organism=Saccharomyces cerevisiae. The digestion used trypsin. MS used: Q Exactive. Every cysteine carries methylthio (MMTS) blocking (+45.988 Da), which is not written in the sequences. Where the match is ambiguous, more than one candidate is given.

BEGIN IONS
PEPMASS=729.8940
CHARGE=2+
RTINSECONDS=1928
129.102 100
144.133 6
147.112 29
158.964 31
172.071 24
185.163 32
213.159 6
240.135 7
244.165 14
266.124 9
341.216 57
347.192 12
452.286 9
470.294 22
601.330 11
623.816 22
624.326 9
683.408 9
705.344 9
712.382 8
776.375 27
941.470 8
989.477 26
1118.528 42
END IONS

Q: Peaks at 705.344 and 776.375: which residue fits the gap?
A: The residue mass of alanine (A) is 71.037, which matches the gap of 71.031.

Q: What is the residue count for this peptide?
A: Number of residues: 13.

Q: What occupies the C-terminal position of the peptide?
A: Lysine [K].

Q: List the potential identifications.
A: VLKENVAKDDAEK
Confidence in the match: 99%
Other contenders: n/a

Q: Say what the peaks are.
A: y1 147.112, y3 347.192, y6 705.344, y7 776.375, y9 989.477, y10 1118.528, y11^2 623.816, b2 213.159, b4 470.294, b6 683.408, y1-18 129.102, b4-18 452.286, a2 185.163

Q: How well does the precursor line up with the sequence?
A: The calculated m/z equals 729.8936; accordingly, the error equals +0.6 ppm.

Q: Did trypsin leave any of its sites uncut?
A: Yes, 2; the enzyme did not cut after K3 and K8.

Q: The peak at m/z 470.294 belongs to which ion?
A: m/z 470.294 is due to b4, that is, the first 4 residues (VLKE), charge 1+.